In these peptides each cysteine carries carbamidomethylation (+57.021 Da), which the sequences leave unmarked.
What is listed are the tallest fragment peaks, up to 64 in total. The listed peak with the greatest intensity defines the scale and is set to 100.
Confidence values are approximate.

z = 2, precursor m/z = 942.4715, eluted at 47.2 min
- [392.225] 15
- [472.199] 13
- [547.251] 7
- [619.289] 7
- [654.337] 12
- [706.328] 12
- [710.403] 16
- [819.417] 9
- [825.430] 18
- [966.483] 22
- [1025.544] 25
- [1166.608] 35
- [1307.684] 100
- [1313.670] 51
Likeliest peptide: AVADDVFSLFISEEVDK
P(correct): 90%
PTMs: none | Molecular formula: C85H130N18O30 | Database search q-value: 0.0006 | Precursor neutral mass: 1882.928 Da | Residues the ladder does not order: A1-D5, S8-L9, E13-K17
Ions assigned:
ion	m/z
b5	472.199
y5	619.289
y6	706.328
y7	819.417
y8	966.483
y10	1166.608
y11	1313.670

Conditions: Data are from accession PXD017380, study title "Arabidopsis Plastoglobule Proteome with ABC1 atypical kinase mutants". The material is from Arabidopsis thaliana. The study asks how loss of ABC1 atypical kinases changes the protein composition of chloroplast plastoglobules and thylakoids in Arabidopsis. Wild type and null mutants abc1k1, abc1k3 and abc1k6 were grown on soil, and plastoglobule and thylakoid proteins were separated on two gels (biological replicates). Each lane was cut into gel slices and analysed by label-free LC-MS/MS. Sample conditions: strain: Col-0; time: 2.5 weeks growth; medium: soil, 16 hour photoperiod. The digest was prepared with trypsin. Data were collected on Q Exactive.